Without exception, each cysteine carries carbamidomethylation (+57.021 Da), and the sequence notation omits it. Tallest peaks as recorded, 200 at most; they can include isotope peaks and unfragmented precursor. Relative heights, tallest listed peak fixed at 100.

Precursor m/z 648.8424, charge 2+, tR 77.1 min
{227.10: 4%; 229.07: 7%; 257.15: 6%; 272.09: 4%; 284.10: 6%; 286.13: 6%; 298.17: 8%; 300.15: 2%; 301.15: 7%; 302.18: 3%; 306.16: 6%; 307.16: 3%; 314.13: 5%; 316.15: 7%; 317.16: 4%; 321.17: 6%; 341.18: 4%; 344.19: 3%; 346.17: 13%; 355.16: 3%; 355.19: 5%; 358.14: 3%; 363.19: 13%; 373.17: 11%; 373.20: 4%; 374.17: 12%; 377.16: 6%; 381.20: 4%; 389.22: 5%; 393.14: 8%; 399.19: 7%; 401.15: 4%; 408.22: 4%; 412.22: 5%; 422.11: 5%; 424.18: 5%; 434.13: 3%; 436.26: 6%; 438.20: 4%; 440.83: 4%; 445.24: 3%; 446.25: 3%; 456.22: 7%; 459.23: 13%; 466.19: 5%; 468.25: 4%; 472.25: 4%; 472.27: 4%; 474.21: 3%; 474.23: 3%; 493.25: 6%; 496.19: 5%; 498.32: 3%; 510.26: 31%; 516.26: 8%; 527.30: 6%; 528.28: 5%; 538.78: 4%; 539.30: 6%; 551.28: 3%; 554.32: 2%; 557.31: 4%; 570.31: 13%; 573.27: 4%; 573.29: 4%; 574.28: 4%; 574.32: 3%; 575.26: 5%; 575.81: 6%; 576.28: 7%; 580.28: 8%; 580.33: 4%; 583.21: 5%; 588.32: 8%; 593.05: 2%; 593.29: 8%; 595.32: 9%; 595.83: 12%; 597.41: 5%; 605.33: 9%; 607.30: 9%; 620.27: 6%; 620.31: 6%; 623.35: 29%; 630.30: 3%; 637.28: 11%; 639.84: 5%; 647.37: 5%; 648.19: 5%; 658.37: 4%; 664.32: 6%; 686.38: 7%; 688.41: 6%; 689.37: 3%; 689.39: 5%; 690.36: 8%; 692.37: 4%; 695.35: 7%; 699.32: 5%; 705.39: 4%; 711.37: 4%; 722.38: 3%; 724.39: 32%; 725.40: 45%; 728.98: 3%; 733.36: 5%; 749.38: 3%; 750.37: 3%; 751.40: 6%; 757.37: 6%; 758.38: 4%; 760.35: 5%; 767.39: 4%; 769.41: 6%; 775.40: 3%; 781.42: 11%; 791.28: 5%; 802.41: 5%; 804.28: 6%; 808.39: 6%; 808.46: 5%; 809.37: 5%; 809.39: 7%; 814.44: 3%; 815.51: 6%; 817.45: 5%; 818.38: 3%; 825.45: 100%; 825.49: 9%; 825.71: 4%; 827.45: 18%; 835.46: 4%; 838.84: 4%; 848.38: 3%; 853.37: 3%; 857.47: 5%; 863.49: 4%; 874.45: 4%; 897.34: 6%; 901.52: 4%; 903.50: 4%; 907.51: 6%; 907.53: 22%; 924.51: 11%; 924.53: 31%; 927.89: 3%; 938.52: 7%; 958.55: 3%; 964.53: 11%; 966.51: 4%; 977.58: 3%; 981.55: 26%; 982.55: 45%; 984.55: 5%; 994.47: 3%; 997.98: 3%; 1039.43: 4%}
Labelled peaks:
y4 510.26
y5 +L 623.35
y6 +T 724.39
y7 +T 825.45
y8 +V 924.51
y9 +G 981.55
y11++ +DL 605.33
b3 +SDL 316.15
b4 +G 373.17
b5 +V 472.25
b6 +T 573.29
y3-NH3 346.17
y4-NH3 493.25
y9-NH3 964.53
y10-NH3++ 539.30
b4-H2O 355.16
b8-H2O 769.41
precursor-H2O++ 639.84
Best hit: SDLGVTTLFTSR [0.99]
Modifications: none | Molecular formula: C56H93N15O20 | Calculated mass: 1295.6721 Da | Error: -1.5 ppm | Cleavages seen: 7 of 11 | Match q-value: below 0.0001 | Observed mass: 1295.670 Da | Order not shown by the fragments: D2-L3, F9-R12

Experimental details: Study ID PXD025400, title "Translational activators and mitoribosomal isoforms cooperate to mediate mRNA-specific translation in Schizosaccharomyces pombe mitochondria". Source organism: Schizosaccharomyces pombe 927. Recorded for this sample: material: mitochondria; extract: anti-cMyc immunoprecipitate. Digest: trypsin. Which instrument? timsTOF Pro.